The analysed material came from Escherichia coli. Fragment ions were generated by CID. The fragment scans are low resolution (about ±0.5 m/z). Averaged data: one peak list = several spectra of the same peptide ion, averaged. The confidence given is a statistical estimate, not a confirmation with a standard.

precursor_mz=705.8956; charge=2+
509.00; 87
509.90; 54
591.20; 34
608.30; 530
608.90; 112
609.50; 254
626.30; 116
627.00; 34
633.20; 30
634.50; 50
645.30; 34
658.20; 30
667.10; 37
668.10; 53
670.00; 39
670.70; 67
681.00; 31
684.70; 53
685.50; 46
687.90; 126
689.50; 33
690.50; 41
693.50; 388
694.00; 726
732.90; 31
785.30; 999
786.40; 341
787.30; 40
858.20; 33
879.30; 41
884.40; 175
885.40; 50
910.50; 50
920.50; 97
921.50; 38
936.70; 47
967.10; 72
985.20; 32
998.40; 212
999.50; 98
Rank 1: ELGLNVPDAEIIK
How sure: highly likely
PTMs: none
Formula: C63H107N15O21
Calculated monoisotopic mass: 1409.7766 Da
Share of listed intensity explained: 47%
Backbone bonds with an ion: 3 of 12
From protein: Serine/threonine-protein kinase toxin HipA (hipA, P23874)
Organism: Escherichia coli
Ion assignments:
608.30 → b6-H2O
626.30 → b6
785.30 → y7
786.40 → y7 M+1
884.40 → y8
885.40 → y8 M+1
998.40 → y9
999.50 → y9 M+1